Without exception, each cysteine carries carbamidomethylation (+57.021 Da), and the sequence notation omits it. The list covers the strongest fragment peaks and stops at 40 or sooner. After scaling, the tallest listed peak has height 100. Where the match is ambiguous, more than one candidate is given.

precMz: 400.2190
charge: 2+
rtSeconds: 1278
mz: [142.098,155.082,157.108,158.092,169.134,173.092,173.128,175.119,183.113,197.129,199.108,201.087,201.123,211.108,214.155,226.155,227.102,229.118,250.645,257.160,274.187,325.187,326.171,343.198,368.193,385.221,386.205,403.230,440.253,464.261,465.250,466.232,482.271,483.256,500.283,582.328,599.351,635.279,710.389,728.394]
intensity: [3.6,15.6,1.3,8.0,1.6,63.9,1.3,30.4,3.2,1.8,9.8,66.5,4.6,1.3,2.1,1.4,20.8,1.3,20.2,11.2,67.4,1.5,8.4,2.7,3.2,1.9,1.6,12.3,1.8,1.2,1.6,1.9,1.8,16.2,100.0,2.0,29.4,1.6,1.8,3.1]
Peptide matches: {"AEVPEVR": 0.99}
Modified residues: none
Intensity explained: 92%
Bonds covered: 6 of 6
Neutral mass: 798.423 Da
Stretches of unproven order: none
Peak assignments: 157.108 = y1-H2O+; 158.092 = y1-NH3+; 169.134 = internal VP-CO; 173.092 = a2+; 175.119 = y1+; 197.129 = internal VP; 199.108 = internal PE-CO; 201.087 = b2+; 201.123 = internal EV-CO; 211.108 = internal EV-H2O; 227.102 = internal PE; 229.118 = internal EV; 250.645 = y4++; 257.160 = y2-NH3+; 274.187 = y2+; 326.171 = internal EVP; 385.221 = y3-H2O+; 386.205 = y3-NH3+; 403.230 = y3+; 482.271 = y4-H2O+; 483.256 = y4-NH3+; 500.283 = y4+; 582.328 = y5-NH3+; 599.351 = y5+; 710.389 = y6-H2O+; 728.394 = y6+

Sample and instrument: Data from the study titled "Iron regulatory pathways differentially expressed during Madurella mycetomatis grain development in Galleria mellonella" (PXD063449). The sample under study is from Madurella mycetomatis. The sample: strain: MM55; material: mycelia; treatment: iron limitation; time: 7 days; medium: iron-deplete yeast nitrogen base with glucose and glutamine, pH 6.5; extract: SDS lysate, FASP tryptic digest. Proteolysis was carried out with trypsin. Acquisition details: instrument Q Exactive, fragmentation HCD.